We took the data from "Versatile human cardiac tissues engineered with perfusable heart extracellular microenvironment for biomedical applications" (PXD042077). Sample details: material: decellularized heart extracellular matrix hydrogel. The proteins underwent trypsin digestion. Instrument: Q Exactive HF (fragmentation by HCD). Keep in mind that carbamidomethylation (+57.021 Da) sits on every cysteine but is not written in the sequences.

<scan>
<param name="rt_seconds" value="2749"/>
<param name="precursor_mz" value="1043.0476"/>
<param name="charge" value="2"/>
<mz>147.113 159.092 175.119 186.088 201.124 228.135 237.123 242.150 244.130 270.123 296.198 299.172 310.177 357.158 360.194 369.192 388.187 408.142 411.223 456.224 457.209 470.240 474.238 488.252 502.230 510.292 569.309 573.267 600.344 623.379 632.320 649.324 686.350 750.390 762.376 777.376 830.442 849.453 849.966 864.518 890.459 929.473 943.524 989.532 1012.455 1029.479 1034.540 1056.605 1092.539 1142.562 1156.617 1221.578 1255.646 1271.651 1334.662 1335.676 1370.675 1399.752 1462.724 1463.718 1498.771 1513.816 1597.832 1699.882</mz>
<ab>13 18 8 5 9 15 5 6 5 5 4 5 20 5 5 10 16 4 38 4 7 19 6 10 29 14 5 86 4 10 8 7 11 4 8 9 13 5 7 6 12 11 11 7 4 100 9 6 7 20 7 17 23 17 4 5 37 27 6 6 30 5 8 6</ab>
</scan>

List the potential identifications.
(-17.03)-QYINAIKDYELQLVTYK, near certain, 99%

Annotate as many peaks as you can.
147.113: y1; 186.088: int(NA); 201.124: int(VT); 228.135: int(IN); 242.150: int(LQ); 244.130: int(KD); 299.172: int(INA); 310.177: y2; 360.194: a3; 388.187: b3; 408.142: int(DYE); 411.223: y3; 474.238: a4; 502.230: b4; 510.292: y4; 573.267: b5; 623.379: y5; 686.350: b6; 849.453: y14^2; 864.518: y7; 929.473: b8; 1034.540: prec-NH3^2; 1092.539: b9; 1156.617: y9; 1221.578: b10; 1271.651: y10; 1334.662: b11; 1335.676: b11+i; 1399.752: y11; 1462.724: b12; 1463.718: b12+i

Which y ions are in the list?
y1, y2, y3, y4, y5, y7, y9, y10, y11 and y14.

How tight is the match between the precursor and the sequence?
The calculated m/z is 1043.0488, so the error is -1.1 ppm.

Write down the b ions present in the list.
b3, b4, b5, b6, b8, b9, b10, b11 and b12.

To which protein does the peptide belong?
Plectin (A0A8D0NHE9), residues 2036 to 2052; the same sequence is also encoded elsewhere (other genes: 23).